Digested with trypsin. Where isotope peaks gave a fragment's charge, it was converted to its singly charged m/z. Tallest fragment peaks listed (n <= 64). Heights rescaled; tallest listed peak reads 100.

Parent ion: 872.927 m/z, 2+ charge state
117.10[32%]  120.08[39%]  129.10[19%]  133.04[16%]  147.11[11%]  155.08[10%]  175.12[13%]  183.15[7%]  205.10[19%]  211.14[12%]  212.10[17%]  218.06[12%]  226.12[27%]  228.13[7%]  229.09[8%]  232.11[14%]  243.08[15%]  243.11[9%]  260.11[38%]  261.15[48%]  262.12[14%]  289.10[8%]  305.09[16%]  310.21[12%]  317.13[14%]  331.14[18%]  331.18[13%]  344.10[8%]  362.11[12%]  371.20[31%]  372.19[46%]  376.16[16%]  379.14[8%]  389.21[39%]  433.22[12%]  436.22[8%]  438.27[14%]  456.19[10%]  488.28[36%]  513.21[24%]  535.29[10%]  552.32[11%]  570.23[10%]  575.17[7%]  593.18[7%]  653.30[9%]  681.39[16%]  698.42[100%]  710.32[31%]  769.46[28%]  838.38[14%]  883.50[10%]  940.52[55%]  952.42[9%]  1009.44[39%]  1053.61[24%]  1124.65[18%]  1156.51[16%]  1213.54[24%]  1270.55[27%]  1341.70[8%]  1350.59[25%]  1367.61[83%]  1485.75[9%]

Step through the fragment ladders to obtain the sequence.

Charge 2+ and m/z 872.927 put the neutral mass of the precursor at 1743.839 Da.

Reading from the C-terminal end, the y series starts at water plus a proton (19.018):
y1 147.11: +128.09 = K
y2 261.15: +114.04 = N
y3 389.21: +128.06 = Q
y4 488.28: +99.07 = V
y6 698.42: +210.14 = possibly L/I + P
y7 769.46: +71.04 = A
y8 883.50: +114.04 = N
y9 940.52: +57.02 = G
y10 1053.61: +113.09 = L/I
y11 1124.65: +71.04 = A
y13 1341.70: +217.05 = possibly C(+57.02) + G
y15 1485.75: +144.05 = possibly G + S
Interval from the last y ion to the full peptide (MH+): 259.10 = possibly C(+57.02) + V, or M + Q

b series, N-terminal end first, starting from the mass of a proton (1.007):
b2 260.11: +259.10 = possibly C(+57.02) + V, or M + Q
b3 317.13: +57.02 = G

b 317.13 plus y 1341.70 differs from the neutral mass plus two protons by 87.02 = S

So far the sequence reads [gap 259.10]GS[gap 217.05]ALGNA[gap 210.14]VQNK, with masses in place of the unread parts. Mass does not tell L from I, so L stands for either.

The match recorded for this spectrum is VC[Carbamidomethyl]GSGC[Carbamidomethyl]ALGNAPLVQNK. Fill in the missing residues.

259.10 = VC[Carbamidomethyl] (calculated 259.099)
217.05 = GC[Carbamidomethyl] (calculated 217.052)
210.14 = PL (calculated 210.137)
Whole peptide: calculated 1743.840 Da, measured 1743.839.

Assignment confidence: 99%
Interpreted peaks: 129.10 = y1-H2O | 133.04 = C(cam) immonium | 147.11 = y1 | 232.11 = a2 | 243.11 = int GNA | 260.11 = b2 | 261.15 = y2 | 289.10 = int GC[Carbamidomethyl]A | 305.09 = int C[Carbamidomethyl]GS | 310.21 = int PLV | 317.13 = b3 | 362.11 = int C[Carbamidomethyl]GSG | 371.20 = y3-H2O | 372.19 = y3-NH3 | 389.21 = y3 | 438.27 = int PLVQ | 488.28 = y4 | 552.32 = int PLVQN | 681.39 = y6-NH3 | 698.42 = y6 | 769.46 = y7 | 883.50 = y8 | 940.52 = y9 | 1053.61 = y10 | 1124.65 = y11 | 1341.70 = y13 | 1485.75 = y15